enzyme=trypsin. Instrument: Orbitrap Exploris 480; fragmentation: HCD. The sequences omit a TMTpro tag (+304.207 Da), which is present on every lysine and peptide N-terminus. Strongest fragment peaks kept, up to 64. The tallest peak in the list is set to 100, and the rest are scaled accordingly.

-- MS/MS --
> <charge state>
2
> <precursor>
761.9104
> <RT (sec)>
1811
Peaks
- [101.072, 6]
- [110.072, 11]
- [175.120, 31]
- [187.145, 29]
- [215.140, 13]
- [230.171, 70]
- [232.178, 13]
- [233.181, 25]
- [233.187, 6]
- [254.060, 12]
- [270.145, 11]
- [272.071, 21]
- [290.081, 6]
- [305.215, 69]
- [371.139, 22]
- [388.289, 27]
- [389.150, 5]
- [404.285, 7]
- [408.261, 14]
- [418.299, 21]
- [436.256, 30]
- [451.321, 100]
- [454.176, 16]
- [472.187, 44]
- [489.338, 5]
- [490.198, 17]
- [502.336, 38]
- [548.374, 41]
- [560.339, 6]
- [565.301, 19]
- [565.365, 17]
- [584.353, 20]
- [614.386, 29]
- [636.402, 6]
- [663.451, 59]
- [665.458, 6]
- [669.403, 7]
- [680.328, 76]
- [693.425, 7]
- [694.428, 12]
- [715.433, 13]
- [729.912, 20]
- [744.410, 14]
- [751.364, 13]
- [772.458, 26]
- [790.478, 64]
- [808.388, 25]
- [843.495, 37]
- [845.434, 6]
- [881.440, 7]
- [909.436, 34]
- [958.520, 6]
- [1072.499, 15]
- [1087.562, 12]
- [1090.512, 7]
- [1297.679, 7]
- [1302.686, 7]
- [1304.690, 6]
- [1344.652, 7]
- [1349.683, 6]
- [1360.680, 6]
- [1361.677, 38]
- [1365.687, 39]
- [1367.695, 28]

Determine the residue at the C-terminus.
Lysine, i.e. K.

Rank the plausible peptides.
MEDAGTYK
Confidence in the match: firm, 99%

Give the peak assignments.
y1 at 451.321 | y2 at 614.386 | y3 at 715.433 | y4 at 772.458 | y5 at 843.495 | y6 at 958.520 | y7 at 1087.562 | b1 at 436.256 | b2 at 565.301 | b3 at 680.328 | b4 at 751.364 | b5 at 808.388 | b6 at 909.436 | b7 at 1072.499 | a1 at 408.261 | a6 at 881.440 | cleaved tag at 305.215